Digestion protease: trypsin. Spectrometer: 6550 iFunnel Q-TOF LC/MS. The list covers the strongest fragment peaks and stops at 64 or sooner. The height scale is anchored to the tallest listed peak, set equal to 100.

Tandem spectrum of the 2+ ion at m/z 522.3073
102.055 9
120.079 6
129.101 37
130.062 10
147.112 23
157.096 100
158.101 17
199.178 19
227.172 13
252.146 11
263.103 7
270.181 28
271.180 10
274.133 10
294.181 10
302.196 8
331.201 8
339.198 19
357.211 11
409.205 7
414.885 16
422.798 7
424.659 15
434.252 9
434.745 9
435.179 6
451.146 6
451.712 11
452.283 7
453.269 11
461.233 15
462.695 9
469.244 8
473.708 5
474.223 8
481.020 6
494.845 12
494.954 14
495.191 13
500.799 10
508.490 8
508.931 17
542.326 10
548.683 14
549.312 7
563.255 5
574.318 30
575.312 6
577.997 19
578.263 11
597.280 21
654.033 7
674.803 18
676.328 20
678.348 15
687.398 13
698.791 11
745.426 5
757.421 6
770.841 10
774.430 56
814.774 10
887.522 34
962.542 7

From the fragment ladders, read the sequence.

The precursor ion (m/z 522.3073, charge 2+) has a neutral mass of 1042.600 Da.

y series read C-terminus first; origin at water plus a proton (19.018):
y1 147.112: +128.094 = K
y ion 461.233: +314.121 = a mass that would fit Q + W
y ion 574.318: +113.085 = L/I
y ion 687.398: +113.080 = L/I
y ion 774.430: +87.032 = S
y ion 887.522: +113.092 = L/I
Remaining mass between the last y ion and MH+: 156.09 = a mass that would fit R, or G + V

Starting from a proton (1.007), the b series reads from the N-terminus:
b ion 157.096: +156.089 = a mass that would fit R, or G + V
b ion 270.181: +113.085 = L/I
b ion 357.211: +87.030 = S

From these steps alone: (156.089 Da)LSLL(314.121 Da)K. L stands for leucine or isoleucine, which have the same mass.

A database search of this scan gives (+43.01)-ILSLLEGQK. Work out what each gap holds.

156.089 Da is (+43.01)-I, whose residues add up to 156.090.
314.121 Da is EGQ, whose residues add up to 314.123.
Its calculated mass is 1042.602 Da, and the precursor gives 1042.600.

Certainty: 85%
Peak labels:
b1: 157.096
y7: 774.430
a1: 129.101
y8: 887.522
y5: 574.318
b2: 270.181
y1: 147.112
b3-H2O: 339.198
b1 13C: 158.101
y4: 461.233
y6: 687.398
b3: 357.211
imm. E: 102.055
b4-H2O: 452.283